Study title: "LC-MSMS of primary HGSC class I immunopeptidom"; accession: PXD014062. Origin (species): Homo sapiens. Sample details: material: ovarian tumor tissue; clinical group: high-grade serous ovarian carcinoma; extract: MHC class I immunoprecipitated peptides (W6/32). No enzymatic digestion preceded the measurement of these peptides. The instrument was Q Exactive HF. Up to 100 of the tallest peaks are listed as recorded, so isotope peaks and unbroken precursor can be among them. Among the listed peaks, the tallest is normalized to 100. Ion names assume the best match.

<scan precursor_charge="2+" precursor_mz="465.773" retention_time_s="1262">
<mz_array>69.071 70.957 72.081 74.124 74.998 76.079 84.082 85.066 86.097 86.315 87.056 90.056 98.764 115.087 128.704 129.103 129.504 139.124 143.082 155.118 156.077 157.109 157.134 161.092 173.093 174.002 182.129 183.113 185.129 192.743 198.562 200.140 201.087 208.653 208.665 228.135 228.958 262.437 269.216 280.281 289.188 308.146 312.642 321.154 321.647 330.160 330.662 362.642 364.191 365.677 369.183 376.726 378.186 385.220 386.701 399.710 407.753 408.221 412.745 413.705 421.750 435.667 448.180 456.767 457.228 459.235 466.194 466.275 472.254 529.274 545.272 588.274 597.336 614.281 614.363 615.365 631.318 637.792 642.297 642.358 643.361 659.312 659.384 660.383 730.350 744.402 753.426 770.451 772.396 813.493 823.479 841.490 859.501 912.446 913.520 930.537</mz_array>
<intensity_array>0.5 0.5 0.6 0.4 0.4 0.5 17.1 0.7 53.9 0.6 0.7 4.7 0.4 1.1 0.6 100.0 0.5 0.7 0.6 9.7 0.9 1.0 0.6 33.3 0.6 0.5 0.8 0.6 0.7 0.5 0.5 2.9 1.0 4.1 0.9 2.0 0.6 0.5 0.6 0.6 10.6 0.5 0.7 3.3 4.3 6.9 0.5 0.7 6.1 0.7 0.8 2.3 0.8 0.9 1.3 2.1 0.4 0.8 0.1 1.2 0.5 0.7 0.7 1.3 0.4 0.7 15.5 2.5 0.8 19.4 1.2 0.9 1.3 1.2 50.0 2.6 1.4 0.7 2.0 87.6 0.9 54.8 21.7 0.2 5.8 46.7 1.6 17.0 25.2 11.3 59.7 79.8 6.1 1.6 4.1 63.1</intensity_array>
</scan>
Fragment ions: 72.081 -> immonium V | 84.082 -> immonium K-NH3 | 86.097 -> immonium L/I | 90.056 -> y1 | 143.082 -> y2-H2O | 161.092 -> y2 | 200.140 -> internal-KA | 289.188 -> y3 | 376.726 -> b7-H2O^2+ | 385.220 -> b3 | 456.767 -> prec-H2O^2+ | 472.254 -> b4 | 529.274 -> b5 | 614.363 -> a6 | 615.365 -> a6 M+1 | 642.358 -> b6 | 643.361 -> b6 M+1 | 753.426 -> b7-NH3 | 770.451 -> b7 | 813.493 -> a8 | 823.479 -> b8-H2O | 841.490 -> b8 | 930.537 -> prec
Peptide call: REVSGIKAA (0.95)
PTMs: none; Chemical formula: C39H71N13O13; Matched intensity: 59%; Bond coverage: 6 of 8; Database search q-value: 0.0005